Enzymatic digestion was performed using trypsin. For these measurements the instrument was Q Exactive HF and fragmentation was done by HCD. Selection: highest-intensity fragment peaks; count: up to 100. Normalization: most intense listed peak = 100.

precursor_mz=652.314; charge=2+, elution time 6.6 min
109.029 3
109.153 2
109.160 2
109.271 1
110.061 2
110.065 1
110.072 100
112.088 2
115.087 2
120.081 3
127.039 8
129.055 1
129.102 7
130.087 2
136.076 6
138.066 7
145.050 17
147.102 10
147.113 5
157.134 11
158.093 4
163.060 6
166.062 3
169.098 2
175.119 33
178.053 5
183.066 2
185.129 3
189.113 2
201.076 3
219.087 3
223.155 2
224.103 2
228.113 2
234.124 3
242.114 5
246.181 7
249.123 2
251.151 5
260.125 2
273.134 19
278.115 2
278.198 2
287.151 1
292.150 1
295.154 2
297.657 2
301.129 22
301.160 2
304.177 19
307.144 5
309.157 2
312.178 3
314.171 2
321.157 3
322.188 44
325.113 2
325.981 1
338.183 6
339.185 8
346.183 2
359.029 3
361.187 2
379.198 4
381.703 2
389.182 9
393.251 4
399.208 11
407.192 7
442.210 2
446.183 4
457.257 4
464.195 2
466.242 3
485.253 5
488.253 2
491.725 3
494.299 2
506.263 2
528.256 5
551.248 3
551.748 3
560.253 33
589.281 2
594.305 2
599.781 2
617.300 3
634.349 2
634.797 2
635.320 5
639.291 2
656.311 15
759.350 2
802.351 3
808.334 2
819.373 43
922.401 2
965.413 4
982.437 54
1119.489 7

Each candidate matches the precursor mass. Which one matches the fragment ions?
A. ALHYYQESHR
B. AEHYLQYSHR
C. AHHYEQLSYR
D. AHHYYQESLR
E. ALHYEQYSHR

Chosen: A (ALHYYQESHR). Matches among the b and y ions: 13 for A, 3 for B, 2 for C, 1 for D and 11 for E.

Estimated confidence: 99%
Assignments:
mz,ion
110.072,immonium H
982.437,y7
322.188,b3
819.373,y6
175.119,y1
560.253,y8++
301.129,int(HY)
304.177,b3-H2O
273.134,int(HY-CO)
656.311,y5
157.134,a2
399.208,y3
1119.489,y8
136.076,immonium Y
251.151,int(LH)
528.256,y4
485.253,b4
457.257,a4
158.093,y1-NH3
965.413,y7-NH3
551.748,y8-H2O++ M+1
312.178,y2
185.129,b2
551.248,y8-H2O++
491.725,y7++
802.351,y6-NH3
112.088,immonium R-NH3
295.154,y2-NH3
464.195,int(HYY)
639.291,y5-NH3
223.155,int(LH-CO)
759.350,b6-NH3